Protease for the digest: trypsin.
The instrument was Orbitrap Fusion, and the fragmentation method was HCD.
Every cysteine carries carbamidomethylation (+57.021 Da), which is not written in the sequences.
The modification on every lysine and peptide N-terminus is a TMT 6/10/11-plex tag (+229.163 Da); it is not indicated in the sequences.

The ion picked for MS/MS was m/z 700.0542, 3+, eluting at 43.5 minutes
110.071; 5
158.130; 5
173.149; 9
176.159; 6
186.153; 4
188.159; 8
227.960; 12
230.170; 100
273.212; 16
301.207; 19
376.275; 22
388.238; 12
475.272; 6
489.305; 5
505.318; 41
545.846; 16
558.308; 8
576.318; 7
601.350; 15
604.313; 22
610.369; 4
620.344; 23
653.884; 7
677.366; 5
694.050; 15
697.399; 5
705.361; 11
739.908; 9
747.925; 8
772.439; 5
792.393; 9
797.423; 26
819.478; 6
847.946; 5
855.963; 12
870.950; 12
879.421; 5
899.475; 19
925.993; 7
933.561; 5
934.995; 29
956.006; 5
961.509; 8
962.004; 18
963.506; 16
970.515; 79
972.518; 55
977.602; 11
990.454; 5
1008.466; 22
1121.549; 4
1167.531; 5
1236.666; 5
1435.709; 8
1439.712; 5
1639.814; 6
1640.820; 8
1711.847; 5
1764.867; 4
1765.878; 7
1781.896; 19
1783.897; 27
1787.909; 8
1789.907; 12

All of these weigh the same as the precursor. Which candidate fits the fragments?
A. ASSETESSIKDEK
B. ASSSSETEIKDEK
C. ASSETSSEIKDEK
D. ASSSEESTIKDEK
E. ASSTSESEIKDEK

Answer: C
Counting the matched b and y ions gives 19 for A, 17 for B, 23 for C, 15 for D and 20 for E.

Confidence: 99%
Labelled peaks: 230.170 (cleaved tag); 273.212 (a1); 301.207 (b1); 376.275 (y1); 388.238 (b2); 475.272 (b3); 489.305 (y4^2); 505.318 (y2); 545.846 (y5^2); 576.318 (a4); 604.313 (b4); 610.369 (y6^2); 620.344 (y3); 653.884 (y7^2); 677.366 (a5); 694.050 (parent-H2O^3); 697.399 (y8^2); 705.361 (b5); 739.908 (b10^2); 747.925 (y9^2); 792.393 (b6); 797.423 (b11^2); 855.963 (y11^2); 879.421 (b7); 899.475 (y12^2); 977.602 (y4); 990.454 (b8-H2O); 1008.466 (b8); 1121.549 (b9)